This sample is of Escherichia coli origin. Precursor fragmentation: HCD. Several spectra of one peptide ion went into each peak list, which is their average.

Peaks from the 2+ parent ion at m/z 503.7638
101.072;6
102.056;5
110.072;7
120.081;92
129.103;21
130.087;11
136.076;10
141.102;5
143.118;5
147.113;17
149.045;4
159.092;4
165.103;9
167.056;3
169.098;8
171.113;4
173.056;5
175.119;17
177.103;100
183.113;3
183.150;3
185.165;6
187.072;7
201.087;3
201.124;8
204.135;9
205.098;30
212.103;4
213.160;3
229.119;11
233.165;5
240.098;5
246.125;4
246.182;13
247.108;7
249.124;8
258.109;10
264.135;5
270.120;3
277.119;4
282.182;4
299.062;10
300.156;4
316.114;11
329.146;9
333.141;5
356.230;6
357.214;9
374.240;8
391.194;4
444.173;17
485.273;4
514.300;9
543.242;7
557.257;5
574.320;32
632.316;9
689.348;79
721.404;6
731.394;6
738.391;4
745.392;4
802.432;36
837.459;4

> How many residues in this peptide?
9 residues.

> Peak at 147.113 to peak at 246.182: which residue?
For a gap of 99.069, the match is valine (V), with residue mass 99.068.

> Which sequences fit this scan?
GFIDAEQVK (confidence 0.99)

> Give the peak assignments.
101.072 imm. Q | 102.056 imm. E | 120.081 imm. F | 129.103 y1-H2O | 130.087 y1-NH3 | 147.113 y1 | 177.103 a2 | 187.072 internal-DA | 201.087 internal-AE | 201.124 internal-ID-CO | 205.098 b2 | 229.119 internal-ID | 240.098 internal-EQ-H2O | 246.182 y2 | 258.109 internal-EQ | 300.156 internal-IDA | 316.114 internal-DAE | 329.146 internal-AEQ | 356.230 y3-H2O | 357.214 y3-NH3 | 374.240 y3 | 444.173 internal-DAEQ | 485.273 y4-H2O | 574.320 y5 | 689.348 y6 | 802.432 y7